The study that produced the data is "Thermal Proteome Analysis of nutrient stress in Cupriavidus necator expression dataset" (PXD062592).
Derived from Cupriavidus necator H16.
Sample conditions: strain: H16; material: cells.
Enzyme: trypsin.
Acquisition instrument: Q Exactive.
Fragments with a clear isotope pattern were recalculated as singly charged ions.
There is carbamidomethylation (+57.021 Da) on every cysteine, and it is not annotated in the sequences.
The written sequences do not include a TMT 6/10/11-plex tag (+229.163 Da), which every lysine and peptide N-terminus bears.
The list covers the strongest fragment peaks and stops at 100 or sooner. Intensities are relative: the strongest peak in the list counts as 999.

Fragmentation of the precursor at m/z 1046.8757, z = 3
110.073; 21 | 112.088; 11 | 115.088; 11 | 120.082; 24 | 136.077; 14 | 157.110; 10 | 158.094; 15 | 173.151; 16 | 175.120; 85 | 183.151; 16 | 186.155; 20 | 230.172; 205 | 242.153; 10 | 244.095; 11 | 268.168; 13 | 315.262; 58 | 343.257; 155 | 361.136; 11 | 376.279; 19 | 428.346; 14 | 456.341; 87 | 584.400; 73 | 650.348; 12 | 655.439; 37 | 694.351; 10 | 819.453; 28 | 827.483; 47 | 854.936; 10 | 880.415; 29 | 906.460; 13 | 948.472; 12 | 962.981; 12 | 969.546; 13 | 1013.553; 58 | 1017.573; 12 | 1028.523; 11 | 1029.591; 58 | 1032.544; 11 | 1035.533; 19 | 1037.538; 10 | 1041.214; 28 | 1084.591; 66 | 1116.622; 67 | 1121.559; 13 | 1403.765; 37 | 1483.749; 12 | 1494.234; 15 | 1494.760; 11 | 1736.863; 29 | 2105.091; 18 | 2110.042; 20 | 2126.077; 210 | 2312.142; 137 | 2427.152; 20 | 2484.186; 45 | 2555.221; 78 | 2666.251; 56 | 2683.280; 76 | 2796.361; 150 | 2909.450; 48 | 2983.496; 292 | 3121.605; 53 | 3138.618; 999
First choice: LIQAGDADAMLAGGAESTVSPLGIGGFAAAR plus a sodium ion in place of a proton (+21.982 Da), site not determined
Estimated confidence: weak
Runners-up: nothing close
Peak identities:
3138.618  precursor
2126.077  y23
230.172  intact tag
343.257  b1
2796.361  y30
2312.142  y25
456.341  b2
175.120  y1
2555.221  y28
2683.280  y29
584.400  b3
1116.622  y12
1084.591  b9
1029.591  y11
315.262  a1
1013.553  b8
2666.251  y29-17
827.483  b6
2484.186  y27
1403.765  y15
655.439  b4
819.453  y9
1041.214  precursor-17^3
120.082  immonium F
2110.042  b20
2427.152  y26
158.094  y1-17
428.346  a2
268.168  int(PLG)
244.095  int(AGD)
112.088  immonium R-17
242.153  int(IQ)
157.110  y1-18